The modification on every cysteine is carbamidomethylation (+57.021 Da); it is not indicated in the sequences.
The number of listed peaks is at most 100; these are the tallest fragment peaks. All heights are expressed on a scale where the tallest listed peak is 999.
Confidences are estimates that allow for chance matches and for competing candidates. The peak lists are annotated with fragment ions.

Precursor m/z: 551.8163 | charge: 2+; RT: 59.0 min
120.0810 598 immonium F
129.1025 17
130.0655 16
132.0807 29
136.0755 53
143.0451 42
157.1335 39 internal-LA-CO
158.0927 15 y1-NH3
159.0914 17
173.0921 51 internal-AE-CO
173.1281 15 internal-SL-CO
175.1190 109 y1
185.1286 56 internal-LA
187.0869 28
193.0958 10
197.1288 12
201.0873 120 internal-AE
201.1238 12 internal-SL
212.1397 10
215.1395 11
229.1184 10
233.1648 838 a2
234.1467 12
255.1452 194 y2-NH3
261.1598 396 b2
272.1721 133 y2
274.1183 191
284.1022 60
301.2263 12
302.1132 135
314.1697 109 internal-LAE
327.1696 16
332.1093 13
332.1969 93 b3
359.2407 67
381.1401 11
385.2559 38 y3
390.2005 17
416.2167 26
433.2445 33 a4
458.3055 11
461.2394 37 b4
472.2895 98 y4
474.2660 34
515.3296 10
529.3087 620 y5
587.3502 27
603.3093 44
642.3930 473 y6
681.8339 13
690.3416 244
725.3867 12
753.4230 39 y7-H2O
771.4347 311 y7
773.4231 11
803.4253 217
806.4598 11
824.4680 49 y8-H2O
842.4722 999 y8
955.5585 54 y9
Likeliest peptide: FLAELGSLPR (confident, 99%)
Matched intensity: 79% | Bond coverage: 9 of 9 | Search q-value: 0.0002 | Precursor neutral mass: 1101.618 Da | Order not shown by the fragments: none
Apparently also in the isolation window: DWLSEDLAR, charge 2, m/z 552.77; its peaks: 302.1132 = b2, 359.2407 = y3, 474.2660 = y4, 603.3093 = y5, 690.3416 = y6, 803.4253 = y7

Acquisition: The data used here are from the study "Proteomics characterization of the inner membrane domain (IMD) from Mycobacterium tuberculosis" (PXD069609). The sample was prepared from Mycobacterium tuberculosis TBR27. Conditions of this sample: material: inner membrane domain fraction; medium: Middlebrook 7H9 with OADC. Proteolysis was carried out with trypsin. Source instrument: Q Exactive.